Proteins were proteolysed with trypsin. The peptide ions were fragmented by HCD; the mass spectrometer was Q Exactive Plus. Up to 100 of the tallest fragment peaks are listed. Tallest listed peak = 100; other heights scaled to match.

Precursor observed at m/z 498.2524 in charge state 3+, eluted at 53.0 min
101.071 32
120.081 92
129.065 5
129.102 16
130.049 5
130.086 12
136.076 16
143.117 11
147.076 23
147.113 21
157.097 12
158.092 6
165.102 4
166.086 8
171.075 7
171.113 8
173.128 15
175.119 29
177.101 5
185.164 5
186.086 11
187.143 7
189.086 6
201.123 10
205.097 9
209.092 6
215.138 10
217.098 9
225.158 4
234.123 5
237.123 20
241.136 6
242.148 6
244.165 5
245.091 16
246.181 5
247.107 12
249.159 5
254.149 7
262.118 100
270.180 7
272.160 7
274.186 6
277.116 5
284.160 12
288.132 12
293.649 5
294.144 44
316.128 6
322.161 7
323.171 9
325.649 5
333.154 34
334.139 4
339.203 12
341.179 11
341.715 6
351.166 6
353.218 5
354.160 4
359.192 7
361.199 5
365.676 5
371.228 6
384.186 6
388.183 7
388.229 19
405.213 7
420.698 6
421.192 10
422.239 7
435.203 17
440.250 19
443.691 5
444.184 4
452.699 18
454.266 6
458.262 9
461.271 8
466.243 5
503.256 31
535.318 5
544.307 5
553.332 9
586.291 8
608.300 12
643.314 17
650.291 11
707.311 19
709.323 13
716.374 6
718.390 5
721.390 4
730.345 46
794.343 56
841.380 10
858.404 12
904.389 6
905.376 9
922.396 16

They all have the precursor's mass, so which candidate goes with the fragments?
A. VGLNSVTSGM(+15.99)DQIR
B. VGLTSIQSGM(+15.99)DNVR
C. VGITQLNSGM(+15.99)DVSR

B

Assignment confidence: confident
What each peak is: y7 794.343 | y7-CH4SO 730.345 | imm(Q) 101.071 | y4 503.256 | y1 175.119 | b5-H2O 440.250 | y6 707.311 | y3 388.229 | y8-H2O^2+ 452.699 | y6-CH4SO 643.314 | a2 129.102 | y8 922.396 | y8-CH4SO 858.404 | b2 157.097 | y5 650.291 | y8-NH3 905.376 | b5 458.262 | b6-H2O 553.332 | y5-CH4SO 586.291 | int GLT 272.160 | b3 270.180 | int GLTS 359.192 | y6-CH4SO^2+ 322.161 | int GLT-H2O 254.149 | y2 274.186 | b4 371.228 | y1-NH3 158.092 | y8-H2O 904.389 | y5^2+ 325.649 | y5-CH4SO^2+ 293.649 | b4-H2O 353.218 | y6^2+ 354.160